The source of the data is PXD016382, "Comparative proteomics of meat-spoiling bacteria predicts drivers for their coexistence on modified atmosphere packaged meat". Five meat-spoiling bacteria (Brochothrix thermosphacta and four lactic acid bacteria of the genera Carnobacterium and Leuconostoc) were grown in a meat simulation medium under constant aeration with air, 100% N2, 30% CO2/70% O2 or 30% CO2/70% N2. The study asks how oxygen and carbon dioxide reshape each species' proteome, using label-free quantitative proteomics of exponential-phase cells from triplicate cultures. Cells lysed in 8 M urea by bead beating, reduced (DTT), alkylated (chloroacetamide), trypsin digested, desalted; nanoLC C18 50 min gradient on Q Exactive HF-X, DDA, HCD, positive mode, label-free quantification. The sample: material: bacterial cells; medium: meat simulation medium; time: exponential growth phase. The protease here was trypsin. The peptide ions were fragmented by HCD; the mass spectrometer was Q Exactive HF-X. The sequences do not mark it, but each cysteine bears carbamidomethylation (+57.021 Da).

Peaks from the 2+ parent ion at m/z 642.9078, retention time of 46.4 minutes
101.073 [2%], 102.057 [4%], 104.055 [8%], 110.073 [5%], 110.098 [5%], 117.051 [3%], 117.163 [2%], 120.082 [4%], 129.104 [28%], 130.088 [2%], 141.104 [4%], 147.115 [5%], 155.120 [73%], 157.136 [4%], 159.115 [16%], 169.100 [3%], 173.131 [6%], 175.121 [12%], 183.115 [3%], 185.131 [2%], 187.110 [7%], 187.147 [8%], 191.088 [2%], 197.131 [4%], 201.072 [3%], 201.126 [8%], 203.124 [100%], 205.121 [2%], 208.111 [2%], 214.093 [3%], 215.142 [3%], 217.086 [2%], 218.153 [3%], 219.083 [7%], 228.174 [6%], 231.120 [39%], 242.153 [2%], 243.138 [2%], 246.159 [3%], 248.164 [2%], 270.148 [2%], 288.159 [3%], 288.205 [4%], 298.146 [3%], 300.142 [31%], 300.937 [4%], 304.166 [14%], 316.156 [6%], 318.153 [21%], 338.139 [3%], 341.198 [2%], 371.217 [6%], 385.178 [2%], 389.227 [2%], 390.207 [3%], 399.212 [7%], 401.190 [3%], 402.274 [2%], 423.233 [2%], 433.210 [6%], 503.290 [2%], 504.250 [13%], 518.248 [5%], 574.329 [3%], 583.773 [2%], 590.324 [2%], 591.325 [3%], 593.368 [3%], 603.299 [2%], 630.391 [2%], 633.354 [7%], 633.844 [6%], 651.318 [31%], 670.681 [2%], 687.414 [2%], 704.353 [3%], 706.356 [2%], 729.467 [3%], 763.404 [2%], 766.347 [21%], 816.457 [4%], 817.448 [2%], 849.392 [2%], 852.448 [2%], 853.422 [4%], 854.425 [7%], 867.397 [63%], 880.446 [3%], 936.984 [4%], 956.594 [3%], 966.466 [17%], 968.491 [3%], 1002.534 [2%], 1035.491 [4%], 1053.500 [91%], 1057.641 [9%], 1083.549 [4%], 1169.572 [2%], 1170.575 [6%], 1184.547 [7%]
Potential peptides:
* VKTNLVLDAIAK, 90%
Mods: none
Calculated monoisotopic mass: 1283.7813 Da
Intensity explained: 8%
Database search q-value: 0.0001
Protein's organism: Brochothrix thermosphacta
Observed mass: 1283.801 Da
Residues the ladder does not order: N4-L5, L7-D8, A9-I10
Interpreted peaks: 129.104 [y1-H2O+], 1057.641 [y10+], 201.126 [y2-NH3+], 228.174 [b2+], 147.115 [y1+], 729.467 [y7+], 956.594 [y9+], 218.153 [y2+], 593.368 [y11++], 630.391 [y6+], 402.274 [y4+], 130.088 [y1-NH3+]
Likely co-fragmented peptide: VMSVTDFAEER, charge 2, m/z 642.31; its peaks: 175.121 [y1+], 231.120 [b2+], 304.166 [y2+], 318.153 [b3+], 433.210 [y3+], 504.250 [y4+], 651.318 [y5+], 766.347 [y6+], 867.397 [y7+], 966.466 [y8+], 1053.500 [y9+], 1184.547 [y10+]